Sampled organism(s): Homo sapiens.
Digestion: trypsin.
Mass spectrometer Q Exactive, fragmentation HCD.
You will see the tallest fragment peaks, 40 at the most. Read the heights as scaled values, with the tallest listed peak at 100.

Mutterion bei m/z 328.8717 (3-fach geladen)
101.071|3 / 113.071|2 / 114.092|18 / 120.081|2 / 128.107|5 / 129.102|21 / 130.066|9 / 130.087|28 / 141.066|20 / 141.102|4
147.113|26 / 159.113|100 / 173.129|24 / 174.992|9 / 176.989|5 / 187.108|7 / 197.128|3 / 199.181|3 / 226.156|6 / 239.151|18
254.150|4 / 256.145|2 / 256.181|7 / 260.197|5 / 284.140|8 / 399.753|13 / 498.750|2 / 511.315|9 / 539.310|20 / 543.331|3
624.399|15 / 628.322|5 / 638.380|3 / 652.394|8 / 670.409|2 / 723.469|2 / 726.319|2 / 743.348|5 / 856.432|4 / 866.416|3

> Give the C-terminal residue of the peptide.
K (lysine).

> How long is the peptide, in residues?
Length: 8 residues.

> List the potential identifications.
SVVRPWIK (near certain, 99%)

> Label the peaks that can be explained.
{"y1-H2O": 129.102, "y1-NH3": 130.087, "y1": 147.113, "a2": 159.113, "b2": 187.108, "PW-CO internal": 256.145, "y2": 260.197, "PW internal": 284.140, "y6²⁺": 399.753, "VRPW internal": 539.310, "y4": 543.331}

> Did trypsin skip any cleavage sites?
No, none.

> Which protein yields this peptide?
Histidine ammonia-lyase (HAL, P42357), residues 585 to 592.

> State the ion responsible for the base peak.
mz=159.113; ion=a2; description=the first 2 residues (SV), charge 1+, minus CO

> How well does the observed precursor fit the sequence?
Calculated m/z 328.8712 implies an error of +1.7 ppm.